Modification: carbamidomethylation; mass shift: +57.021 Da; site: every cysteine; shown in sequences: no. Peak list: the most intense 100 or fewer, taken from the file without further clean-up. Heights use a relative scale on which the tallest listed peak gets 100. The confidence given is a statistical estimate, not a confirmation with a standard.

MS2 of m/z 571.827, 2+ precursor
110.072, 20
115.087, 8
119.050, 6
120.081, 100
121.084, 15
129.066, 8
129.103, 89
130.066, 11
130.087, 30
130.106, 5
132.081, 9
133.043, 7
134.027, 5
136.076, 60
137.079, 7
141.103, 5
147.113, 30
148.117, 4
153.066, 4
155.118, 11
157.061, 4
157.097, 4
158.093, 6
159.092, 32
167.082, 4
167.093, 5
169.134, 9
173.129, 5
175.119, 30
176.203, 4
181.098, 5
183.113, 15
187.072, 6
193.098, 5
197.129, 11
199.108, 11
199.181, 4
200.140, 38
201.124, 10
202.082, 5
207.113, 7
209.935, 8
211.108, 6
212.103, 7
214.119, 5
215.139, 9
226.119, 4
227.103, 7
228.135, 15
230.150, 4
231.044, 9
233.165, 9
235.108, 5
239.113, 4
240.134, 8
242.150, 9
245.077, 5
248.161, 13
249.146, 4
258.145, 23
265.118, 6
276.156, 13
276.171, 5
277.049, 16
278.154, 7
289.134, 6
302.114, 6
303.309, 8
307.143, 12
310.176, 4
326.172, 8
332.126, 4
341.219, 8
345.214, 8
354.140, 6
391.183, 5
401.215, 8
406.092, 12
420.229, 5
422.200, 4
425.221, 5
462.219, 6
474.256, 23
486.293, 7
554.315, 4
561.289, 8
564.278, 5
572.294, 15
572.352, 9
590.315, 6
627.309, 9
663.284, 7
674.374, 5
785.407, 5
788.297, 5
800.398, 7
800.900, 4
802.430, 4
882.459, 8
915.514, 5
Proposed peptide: NLLQLSPETK (high, 99%)
Mods: none
Chemical formula: C50H87N13O17
Cleavages seen: 7 of 9
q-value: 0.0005
Order not fixed by the main ion series: N1-L2, P7-E8
Ions assigned:
y_1: 147.113
y_2: 248.161
y_4: 474.256
y_5: 561.289
y_6: 674.374
y_7: 802.430
y_8: 915.514
b_2: 228.135
b_3: 341.219
y_1-H2O: 129.103
y_1-NH3: 130.087
y_2-H2O: 230.150
y_7-NH3: 785.407
b_2-NH3: 211.108
a_2: 200.140
y_1-H2O isotope: 130.106
y_1 isotope: 148.117

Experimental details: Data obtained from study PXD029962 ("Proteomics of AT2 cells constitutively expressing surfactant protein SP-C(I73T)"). The sample analysed here came from Mus musculus. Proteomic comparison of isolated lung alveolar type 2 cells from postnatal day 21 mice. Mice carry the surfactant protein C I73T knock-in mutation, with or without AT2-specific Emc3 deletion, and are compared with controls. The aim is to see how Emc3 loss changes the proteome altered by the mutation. Sample conditions: strain: C57BL/6J; material: isolated lung alveolar type 2 cells; genotype: wild type (WT/CreERT). Digested with trypsin. Precursors were fragmented using HCD; instrument: Q Exactive HF.